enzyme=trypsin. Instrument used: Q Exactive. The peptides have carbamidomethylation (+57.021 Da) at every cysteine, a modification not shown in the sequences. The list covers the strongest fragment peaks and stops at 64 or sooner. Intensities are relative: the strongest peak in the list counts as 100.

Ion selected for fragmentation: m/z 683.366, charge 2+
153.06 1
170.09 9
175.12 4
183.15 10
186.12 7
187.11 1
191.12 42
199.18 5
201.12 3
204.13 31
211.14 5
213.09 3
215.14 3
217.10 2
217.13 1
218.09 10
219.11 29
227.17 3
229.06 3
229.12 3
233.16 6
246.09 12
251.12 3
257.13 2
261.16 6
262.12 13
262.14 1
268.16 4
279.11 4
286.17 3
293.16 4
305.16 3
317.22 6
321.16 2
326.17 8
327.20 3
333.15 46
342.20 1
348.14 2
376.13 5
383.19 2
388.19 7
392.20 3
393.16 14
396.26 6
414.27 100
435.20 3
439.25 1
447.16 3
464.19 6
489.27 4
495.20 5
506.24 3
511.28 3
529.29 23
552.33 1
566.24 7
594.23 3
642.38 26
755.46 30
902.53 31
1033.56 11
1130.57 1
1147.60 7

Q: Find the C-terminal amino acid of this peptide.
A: K = lysine.

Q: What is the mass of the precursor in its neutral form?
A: Using (m/z − 1.00728) × 2, the mass is 1364.717 Da.

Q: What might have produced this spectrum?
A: AFNMFILDPIGK 0.99

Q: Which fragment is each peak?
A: [(204.13, "y2"), (317.22, "y3"), (414.27, "y4"), (529.29, "y5"), (642.38, "y6"), (755.46, "y7"), (902.53, "y8"), (1033.56, "y9"), (219.11, "b2"), (333.15, "b3"), (464.19, "b4"), (186.12, "y2-18"), (187.11, "y2-17"), (396.26, "y4-18"), (511.28, "y5-18"), (1130.57, "y10-17"), (447.16, "b4-17"), (594.23, "b5-17"), (191.12, "a2"), (305.16, "a3"), (183.15, "int(PI-28)"), (199.18, "int(IL-28)"), (201.12, "int(LD-28)"), (211.14, "int(PI)"), (213.09, "int(DP)"), (218.09, "int(NM-28)"), (227.17, "int(IL)"), (229.12, "int(LD)"), (233.16, "int(FI-28)"), (246.09, "int(NM)"), (251.12, "int(MF-28)"), (261.16, "int(FI)"), (262.12, "int(FN)"), (268.16, "int(PIG)"), (279.11, "int(MF)"), (326.17, "int(LDP)"), (342.20, "int(ILD)"), (383.19, "int(DPIG)"), (392.20, "int(MFI)"), (393.16, "int(FNM)"), (439.25, "int(ILDP)"), (489.27, "int(FILD)"), (506.24, "int(NMFI)")]